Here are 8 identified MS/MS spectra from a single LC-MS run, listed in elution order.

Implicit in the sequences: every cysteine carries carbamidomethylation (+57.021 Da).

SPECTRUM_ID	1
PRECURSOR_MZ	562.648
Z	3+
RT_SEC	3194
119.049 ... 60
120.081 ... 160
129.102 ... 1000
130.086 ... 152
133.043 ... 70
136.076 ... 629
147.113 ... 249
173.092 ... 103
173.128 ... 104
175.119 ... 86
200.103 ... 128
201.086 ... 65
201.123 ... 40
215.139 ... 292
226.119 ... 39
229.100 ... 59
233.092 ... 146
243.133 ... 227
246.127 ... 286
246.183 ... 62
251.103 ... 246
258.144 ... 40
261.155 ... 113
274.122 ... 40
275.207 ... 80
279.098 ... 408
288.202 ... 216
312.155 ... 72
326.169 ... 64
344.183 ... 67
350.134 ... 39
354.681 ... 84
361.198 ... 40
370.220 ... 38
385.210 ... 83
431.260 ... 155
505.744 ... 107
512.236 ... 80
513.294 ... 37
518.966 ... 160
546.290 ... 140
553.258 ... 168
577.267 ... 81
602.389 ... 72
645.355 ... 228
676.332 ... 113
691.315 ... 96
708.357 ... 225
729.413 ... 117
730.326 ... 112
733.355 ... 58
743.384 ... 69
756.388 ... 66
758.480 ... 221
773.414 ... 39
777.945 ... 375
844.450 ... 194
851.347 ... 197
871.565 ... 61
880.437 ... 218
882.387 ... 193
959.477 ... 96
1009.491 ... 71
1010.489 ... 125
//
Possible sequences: {"MPSKDQQLGVDLVKK": "highly likely, 90%"}
Calculated mass: 1684.9182 Da | Protein: Heat shock protein 60 (NEMVEDRAFT_v1g178049, A7RHS7) | Position in protein: 466-480 | Measured neutral mass: 1684.922 Da
Assignments: y1 147.113, y2 275.207, y5 602.389, y7 758.480, y8 871.565, y13^2+ 729.413, y14^2+ 777.945, y14^3+ 518.966, b2 229.100, y1-H2O 129.102, y1-NH3 130.086

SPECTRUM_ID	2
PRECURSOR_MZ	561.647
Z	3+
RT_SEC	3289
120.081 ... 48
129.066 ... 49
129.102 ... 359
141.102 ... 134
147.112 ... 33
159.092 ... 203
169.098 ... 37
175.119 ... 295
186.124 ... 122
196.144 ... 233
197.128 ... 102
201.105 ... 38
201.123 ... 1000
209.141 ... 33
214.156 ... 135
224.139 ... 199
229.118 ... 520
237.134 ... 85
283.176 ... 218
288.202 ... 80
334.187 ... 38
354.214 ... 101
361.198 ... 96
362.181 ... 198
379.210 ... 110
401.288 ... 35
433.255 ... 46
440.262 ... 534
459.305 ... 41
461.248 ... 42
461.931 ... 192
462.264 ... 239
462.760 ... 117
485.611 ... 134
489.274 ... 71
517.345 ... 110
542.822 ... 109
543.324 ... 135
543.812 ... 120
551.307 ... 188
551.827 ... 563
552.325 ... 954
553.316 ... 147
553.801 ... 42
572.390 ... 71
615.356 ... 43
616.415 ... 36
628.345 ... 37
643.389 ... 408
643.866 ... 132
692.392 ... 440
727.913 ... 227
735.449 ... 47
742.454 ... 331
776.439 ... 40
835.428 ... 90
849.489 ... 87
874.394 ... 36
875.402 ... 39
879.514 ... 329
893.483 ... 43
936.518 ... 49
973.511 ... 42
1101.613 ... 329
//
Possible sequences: {"DIAPGKPVECVITRK": "almost certain, 99%"}
Calculated mass: 1681.9185 Da | Protein: aconitate hydratase (NEMVEDRAFT_v1g179073, A7RKR4) | Position in protein: 634-648 | Measured neutral mass: 1681.919 Da
Assignments: y1 147.112, y4 517.345, y5 616.415, y6 776.439, y9 1101.613, y9^2+ 551.307, y10^2+ 615.356, y11^2+ 643.866, y12^2+ 692.392, y12^3+ 461.931, y13^2+ 727.913, y13^3+ 485.611, b2 229.118, y1-H2O 129.102, a2 201.123, PGK internal 283.176, APGK internal 354.214, y12^3+ M+1 462.264

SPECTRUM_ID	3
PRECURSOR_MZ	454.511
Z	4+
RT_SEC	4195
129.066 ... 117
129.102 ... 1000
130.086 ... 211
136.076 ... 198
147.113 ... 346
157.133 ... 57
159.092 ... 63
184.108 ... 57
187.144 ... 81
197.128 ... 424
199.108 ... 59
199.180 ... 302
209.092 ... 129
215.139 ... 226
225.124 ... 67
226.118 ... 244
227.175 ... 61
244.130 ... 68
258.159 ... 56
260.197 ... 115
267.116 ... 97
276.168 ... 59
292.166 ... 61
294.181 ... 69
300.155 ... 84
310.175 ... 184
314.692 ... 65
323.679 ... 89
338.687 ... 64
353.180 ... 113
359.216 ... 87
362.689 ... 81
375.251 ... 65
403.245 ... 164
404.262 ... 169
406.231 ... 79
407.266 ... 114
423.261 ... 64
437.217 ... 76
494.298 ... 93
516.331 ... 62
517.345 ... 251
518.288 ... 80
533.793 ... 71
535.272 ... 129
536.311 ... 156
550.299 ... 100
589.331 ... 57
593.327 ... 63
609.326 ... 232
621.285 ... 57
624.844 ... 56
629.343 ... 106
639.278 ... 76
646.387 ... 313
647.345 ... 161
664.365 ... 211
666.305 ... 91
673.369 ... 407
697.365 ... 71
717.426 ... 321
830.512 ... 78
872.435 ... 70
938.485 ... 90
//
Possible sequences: {"LLDKPTSETLAEITRK": "almost certain, 99%"}
Calculated mass: 1814.0149 Da | Protein: TOG domain-containing protein (NEMVEDRAFT_v1g168356, A7SAH1) | Position in protein: 1290-1305 | Measured neutral mass: 1814.015 Da
Assignments: y1 147.113, y3 404.262, y4 517.345, y5 646.387, y6 717.426, y6^2+ 359.216, y7 830.512, y11^2+ 624.844, y12^2+ 673.369, b2 227.175, y1-H2O 129.102, y1-NH3 130.086, y5-H2O^2+ 314.692, y12-H2O^2+ 664.365, a2 199.180

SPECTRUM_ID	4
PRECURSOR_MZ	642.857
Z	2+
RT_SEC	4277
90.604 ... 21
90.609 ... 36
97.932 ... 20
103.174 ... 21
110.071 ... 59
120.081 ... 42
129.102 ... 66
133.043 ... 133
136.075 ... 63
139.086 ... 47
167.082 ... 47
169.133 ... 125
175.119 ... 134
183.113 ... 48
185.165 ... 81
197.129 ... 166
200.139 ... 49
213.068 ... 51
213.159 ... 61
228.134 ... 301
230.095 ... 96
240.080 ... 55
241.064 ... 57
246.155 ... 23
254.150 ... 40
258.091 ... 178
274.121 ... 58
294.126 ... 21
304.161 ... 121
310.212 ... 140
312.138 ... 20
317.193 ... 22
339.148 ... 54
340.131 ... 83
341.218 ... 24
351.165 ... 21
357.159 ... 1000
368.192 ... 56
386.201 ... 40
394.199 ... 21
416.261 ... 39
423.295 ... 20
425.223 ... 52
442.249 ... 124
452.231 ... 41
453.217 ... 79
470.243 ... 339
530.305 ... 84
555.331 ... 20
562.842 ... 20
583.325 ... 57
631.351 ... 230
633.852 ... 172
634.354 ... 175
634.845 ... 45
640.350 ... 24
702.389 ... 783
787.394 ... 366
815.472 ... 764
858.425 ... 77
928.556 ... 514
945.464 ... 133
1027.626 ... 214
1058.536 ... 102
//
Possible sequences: {"CPVLIATNVAAR": "almost certain, 99%"}
Calculated mass: 1283.7020 Da | Measured neutral mass: 1283.699 Da
Assignments: y1 175.119, y2 246.155, y3 317.193, y4 416.261, y5 530.305, y6 631.351, y7 702.389, y8 815.472, y9 928.556, y10 1027.626, y11^2+ 562.842, b2 258.091, b3 357.159, b4 470.243, b5 583.325, b2-H2O 240.080, b3-H2O 339.148, b4-H2O 452.231, a1 133.043, a2 230.095, a4 442.249, a5 555.331, prec-H2O^2+ 633.852, PV-CO internal 169.133, VL-CO internal 185.165, PV internal 197.129, VL internal 213.159, PVL internal 310.212, ATNV internal 386.201, PVLI internal 423.295, prec-H2O^2+ M+1 634.354

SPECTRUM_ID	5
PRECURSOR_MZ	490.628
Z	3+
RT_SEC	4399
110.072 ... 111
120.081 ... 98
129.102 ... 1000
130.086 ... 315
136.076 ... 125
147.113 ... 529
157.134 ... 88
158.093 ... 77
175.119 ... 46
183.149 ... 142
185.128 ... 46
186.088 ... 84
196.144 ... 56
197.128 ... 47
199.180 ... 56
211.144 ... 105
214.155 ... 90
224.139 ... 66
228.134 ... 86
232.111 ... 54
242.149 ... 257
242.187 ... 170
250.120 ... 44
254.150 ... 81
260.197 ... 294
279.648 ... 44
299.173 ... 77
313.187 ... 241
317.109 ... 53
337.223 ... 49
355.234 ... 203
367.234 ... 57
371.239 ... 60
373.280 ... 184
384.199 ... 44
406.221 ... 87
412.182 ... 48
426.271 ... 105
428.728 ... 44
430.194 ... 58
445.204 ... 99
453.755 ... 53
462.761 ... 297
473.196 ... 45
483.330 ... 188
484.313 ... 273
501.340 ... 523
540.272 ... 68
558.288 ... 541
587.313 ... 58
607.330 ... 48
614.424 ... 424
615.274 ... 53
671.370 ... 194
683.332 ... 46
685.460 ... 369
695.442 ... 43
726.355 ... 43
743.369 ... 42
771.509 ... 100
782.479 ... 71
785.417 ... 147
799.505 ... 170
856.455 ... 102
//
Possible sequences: {"LKGSGDLNAIQIIK": "almost certain, 99%"}
Calculated mass: 1468.8613 Da | Measured neutral mass: 1468.862 Da
Assignments: y1 147.113, y2 260.197, y3 373.280, y4 501.340, y5 614.424, y6 685.460, y7 799.505, b2 242.187, b6 558.288, b6^2+ 279.648, b7 671.370, b8 785.417, b9 856.455, b9^2+ 428.728, y1-H2O 129.102, y1-NH3 130.086, y4-H2O 483.330, y4-NH3 484.313, y7-NH3 782.479, AI-CO internal 157.134, NA-CO internal 158.093, AI internal 185.128, NA internal 186.088, IQ-CO internal 214.155, LN internal 228.134, IQ internal 242.149, LNA internal 299.173, AIQ internal 313.187, GSGD internal 317.109, IQI internal 355.234, AIQI internal 426.271

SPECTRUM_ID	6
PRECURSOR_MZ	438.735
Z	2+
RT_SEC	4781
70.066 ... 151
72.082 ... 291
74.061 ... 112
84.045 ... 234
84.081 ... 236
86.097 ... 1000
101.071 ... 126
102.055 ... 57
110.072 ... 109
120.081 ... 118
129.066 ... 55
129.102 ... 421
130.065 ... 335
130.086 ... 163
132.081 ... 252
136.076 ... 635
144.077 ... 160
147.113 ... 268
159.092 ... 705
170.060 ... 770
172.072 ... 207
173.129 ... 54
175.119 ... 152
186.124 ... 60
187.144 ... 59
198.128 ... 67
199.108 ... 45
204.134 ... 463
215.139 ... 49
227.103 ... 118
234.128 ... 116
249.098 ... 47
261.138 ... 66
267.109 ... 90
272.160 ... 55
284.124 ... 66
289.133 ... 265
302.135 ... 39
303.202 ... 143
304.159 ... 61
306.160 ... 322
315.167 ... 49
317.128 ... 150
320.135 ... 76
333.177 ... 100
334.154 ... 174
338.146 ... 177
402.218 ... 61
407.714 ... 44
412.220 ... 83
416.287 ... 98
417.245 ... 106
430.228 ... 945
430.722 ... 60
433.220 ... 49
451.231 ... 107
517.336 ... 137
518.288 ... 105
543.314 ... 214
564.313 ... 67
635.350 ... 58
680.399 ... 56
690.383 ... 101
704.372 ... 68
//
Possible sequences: {"WFIPEGK": "almost certain, 99%"}
Calculated mass: 875.4541 Da | Protein: Uncharacterized protein (NEMVEDRAFT_v1g241950, A7S0B2) | Position in protein: 91-97 | Measured neutral mass: 875.455 Da
Assignments: y1 147.113, y2 204.134, y3 333.177, y4 430.228, y5 543.314, y5^2+ 272.160, y6 690.383, b2 334.154, y1-H2O 129.102, y1-NH3 130.086, y2-H2O 186.124, y3-H2O 315.167, y4-H2O 412.220, a2 306.160, PE-CO internal 199.108, PE internal 227.103, PEG internal 284.124, immonium P 70.066, immonium E-H2O 84.045, immonium K-NH3 84.081, immonium L/I 86.097, immonium E 102.055, immonium F 120.081, immonium W 159.092
Another precursor seems to contribute: EHALLAYTLGVK, charge 3, m/z 438.92; its peaks: b2 267.109, y3 303.202, b3 338.146, y4 416.287, b4 451.231, y5 517.336, b5 564.313, b6 635.350, y6 680.399

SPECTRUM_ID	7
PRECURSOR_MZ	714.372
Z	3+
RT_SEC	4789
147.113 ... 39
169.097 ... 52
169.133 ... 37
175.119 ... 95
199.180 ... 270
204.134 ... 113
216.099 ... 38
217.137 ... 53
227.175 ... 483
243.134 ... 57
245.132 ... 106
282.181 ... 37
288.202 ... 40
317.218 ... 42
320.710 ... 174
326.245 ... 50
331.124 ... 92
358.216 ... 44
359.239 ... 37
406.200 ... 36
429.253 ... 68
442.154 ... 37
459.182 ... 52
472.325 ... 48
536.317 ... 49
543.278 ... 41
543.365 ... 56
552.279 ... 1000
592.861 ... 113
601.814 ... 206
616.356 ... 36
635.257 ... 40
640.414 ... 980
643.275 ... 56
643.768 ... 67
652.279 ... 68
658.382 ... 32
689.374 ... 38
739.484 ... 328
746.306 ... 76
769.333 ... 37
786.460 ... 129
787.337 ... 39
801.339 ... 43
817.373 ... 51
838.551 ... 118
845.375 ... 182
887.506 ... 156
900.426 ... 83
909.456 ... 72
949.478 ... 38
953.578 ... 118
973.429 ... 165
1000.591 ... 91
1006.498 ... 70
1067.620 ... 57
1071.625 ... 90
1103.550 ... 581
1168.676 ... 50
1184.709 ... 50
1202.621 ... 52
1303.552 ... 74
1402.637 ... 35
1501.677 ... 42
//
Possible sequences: {"GNDDRSTVQTNDVVPAIIAR": "almost certain, 99%"}
Calculated mass: 2140.0873 Da | Protein: F5/8 type C domain-containing protein (NEMVEDRAFT_v1g129973, A7SSH2) | Position in protein: 3-22 | Measured neutral mass: 2140.094 Da
Assignments: y1 175.119, y3 359.239, y4 472.325, y5 543.365, y6 640.414, y6^2+ 320.710, y7 739.484, y8 838.551, y9 953.578, y10 1067.620, y11 1168.676, b7 746.306, b8 845.375, b9 973.429, b12 1303.552, b12^2+ 652.279, b14 1501.677, b12-H2O^2+ 643.275, b12-NH3^2+ 643.768, PAI internal 282.181, TND internal 331.124, QTND internal 459.182

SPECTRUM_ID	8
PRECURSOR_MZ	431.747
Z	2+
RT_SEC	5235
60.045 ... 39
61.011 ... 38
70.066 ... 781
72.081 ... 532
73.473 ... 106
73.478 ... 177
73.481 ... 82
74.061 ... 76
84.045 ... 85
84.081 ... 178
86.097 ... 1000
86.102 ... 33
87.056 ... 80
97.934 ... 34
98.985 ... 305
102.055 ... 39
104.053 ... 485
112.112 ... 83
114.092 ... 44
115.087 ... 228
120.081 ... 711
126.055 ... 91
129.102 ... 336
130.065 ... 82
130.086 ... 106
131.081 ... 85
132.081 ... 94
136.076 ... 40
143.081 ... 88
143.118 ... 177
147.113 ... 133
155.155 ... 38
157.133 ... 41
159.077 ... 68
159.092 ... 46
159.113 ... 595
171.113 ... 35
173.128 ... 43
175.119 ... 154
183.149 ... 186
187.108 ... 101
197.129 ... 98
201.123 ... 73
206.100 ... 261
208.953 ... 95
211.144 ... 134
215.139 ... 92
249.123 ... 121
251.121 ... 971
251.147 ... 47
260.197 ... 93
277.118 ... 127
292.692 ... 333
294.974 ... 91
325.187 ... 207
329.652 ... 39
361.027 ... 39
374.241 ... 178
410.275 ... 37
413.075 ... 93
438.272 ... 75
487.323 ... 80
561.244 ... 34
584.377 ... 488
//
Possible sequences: {"MFPLNLK": "highly likely, 95%"}
Calculated mass: 861.4782 Da | Protein: Beta-galactosidase (NEMVEDRAFT_v1g161675, A7RQV8) | Position in protein: 507-513 | Measured neutral mass: 861.479 Da
Assignments: y1 147.113, y2 260.197, y3 374.241, y4 487.323, y5 584.377, y5^2+ 292.692, y1-H2O 129.102, y1-NH3 130.086, a2 251.121, PL-CO internal 183.149, PL internal 211.144, PLN internal 325.187, PLNL internal 438.272, immonium P 70.066, immonium K-NH3 84.081, immonium L/I 86.097, immonium N 87.056, immonium M 104.053, immonium F 120.081

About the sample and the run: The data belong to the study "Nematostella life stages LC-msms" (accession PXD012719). Species: Nematostella vectensis. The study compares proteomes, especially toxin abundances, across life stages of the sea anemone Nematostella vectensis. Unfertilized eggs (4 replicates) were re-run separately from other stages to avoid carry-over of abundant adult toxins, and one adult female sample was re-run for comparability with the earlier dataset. Proteins were digested with trypsin. Instrument: Q Exactive; fragmentation: HCD.